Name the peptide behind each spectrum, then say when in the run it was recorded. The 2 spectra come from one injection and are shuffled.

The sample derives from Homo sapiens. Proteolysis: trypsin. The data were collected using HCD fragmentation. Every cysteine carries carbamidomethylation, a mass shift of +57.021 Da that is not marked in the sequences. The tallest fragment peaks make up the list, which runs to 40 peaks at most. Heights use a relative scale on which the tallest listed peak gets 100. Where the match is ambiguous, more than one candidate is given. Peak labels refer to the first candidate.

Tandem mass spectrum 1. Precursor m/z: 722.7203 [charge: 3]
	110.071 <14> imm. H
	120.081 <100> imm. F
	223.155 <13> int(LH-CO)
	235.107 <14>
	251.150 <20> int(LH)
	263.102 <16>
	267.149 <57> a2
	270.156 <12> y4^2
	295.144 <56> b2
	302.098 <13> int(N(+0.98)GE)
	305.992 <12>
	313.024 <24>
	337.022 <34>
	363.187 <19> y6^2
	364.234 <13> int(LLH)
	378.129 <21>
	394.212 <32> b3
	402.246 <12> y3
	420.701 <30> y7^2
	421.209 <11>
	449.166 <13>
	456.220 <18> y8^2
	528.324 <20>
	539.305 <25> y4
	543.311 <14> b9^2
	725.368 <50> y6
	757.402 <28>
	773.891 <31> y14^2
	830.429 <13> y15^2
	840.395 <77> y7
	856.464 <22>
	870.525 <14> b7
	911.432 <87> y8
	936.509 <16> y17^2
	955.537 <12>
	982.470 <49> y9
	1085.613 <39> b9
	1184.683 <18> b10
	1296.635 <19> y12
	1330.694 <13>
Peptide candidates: {"FFVLLHITNVAAN(+0.98)GEHLNR": "99%"}
RT: 59.5 min

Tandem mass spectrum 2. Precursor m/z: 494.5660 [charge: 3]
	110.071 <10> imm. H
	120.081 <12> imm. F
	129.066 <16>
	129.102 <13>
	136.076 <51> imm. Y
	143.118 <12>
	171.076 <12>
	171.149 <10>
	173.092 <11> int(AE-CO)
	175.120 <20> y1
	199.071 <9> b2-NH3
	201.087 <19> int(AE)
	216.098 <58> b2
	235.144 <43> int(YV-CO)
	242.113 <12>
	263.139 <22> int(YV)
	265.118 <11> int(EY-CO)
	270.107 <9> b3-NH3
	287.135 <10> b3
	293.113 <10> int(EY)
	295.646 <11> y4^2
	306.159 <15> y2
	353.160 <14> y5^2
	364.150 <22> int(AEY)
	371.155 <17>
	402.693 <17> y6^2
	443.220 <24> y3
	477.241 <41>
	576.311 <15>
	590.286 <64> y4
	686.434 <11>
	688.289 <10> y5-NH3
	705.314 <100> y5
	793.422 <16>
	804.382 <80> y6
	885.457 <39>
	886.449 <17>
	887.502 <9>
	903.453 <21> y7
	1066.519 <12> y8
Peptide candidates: {"TNAEYVVN(+0.98)FHMR": "99%"}
RT: 44.0 min